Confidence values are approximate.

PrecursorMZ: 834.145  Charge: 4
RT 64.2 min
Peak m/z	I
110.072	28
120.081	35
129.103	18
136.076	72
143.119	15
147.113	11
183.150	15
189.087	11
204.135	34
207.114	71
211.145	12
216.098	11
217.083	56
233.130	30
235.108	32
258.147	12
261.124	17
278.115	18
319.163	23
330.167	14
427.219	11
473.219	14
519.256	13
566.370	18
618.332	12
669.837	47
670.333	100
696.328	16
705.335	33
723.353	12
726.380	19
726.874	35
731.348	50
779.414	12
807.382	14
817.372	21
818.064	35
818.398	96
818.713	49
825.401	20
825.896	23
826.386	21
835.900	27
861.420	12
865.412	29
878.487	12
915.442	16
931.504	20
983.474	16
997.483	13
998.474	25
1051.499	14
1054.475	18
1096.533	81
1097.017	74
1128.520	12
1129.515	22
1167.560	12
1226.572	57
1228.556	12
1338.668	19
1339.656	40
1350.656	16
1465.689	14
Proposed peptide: SFYNTVGIPYPEHVGMSEEQHLLWETNR
ID confidence: 0.90
Modified residues: none
Formula: C150H217N39O46S
Monoisotopic mass: 3332.5561 Da
Bonds covered: 8 of 27
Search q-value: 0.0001
Interpreted peaks:
110.07: imm. H
120.08: imm. F
136.08: imm. Y
207.11: a2
235.11: b2
258.15: internal-TVG
519.26: y4
705.34: y5
723.35: internal-PYPEHV
731.35: y18+++
818.06: y20+++
818.40: y20+++ 13C
865.41: y14++
931.50: y7
983.47: y16++
1096.53: y18++
1226.57: y20++
1350.66: b12-H2O

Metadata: Species sampled: Saccharomyces cerevisiae. Sample conditions: material: mitochondria; method: Orbitrap Exploris 480, DDA positive mode. The proteins had been digested by trypsin.